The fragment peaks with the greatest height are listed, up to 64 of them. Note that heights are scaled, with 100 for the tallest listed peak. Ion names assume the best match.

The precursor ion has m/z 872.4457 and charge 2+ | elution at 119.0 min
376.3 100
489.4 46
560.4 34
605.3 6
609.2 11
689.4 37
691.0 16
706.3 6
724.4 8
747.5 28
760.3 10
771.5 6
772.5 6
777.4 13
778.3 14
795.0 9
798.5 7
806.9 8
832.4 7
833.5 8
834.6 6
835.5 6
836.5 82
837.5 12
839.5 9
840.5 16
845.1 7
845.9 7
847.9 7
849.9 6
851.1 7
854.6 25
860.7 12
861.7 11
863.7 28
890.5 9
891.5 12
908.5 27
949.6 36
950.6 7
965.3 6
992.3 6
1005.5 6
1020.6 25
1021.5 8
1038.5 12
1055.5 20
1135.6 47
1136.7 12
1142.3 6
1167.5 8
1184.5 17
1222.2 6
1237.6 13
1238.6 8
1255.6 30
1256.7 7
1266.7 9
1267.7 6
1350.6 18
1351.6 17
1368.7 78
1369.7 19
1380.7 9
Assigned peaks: 376.3 y1+, 489.4 y2+, 560.4 y3+, 609.2 b5+, 689.4 y4+, 691.0 y10++, 706.3 b6-H2O+, 724.4 b6+, 747.5 y11++, 777.4 b7-H2O+, 778.3 b7-NH3+, 836.5 y5+, 837.5 y5+ 13C, 863.7 parent-H2O++, 890.5 b8-H2O+, 891.5 b8-NH3+, 908.5 b8+, 949.6 y6+, 950.6 y6+ 13C, 1020.6 y7+, 1021.5 y7+ 13C, 1038.5 b9-NH3+, 1055.5 b9+, 1135.6 y8+, 1136.7 y8+ 13C, 1167.5 b10-NH3+, 1184.5 b10+, 1237.6 b11-H2O+, 1238.6 b11-H2O+ 13C, 1255.6 b11+, 1256.7 b11+ 13C, 1266.7 y9+, 1267.7 y9+ 13C, 1350.6 b12-H2O+, 1368.7 b12+, 1369.7 b12+ 13C, 1380.7 y10+
Likeliest peptide: SYLNMDAIM[Oxidation]EAIK[TMT6plex] [confident, 99%]
Mods: oxidation on M9 and a TMT 6/10/11-plex tag on K13; Precursor error: -1.0 ppm; Share of listed intensity explained: 79%; Bond coverage: 11 of 12; Measured neutral mass: 1742.877 Da

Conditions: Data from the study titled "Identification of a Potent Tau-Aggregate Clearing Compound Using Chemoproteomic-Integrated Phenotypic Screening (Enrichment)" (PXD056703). Sample: Homo sapiens. Experimental condition: strain: SH-SY5Y; material: cell lysate; extract: streptavidin enrichment of probe-labelled proteins. The peptides result from digestion with trypsin. Precursors were fragmented using CID; instrument: Orbitrap Fusion Lumos. Fragment tolerance: 0.5 m/z.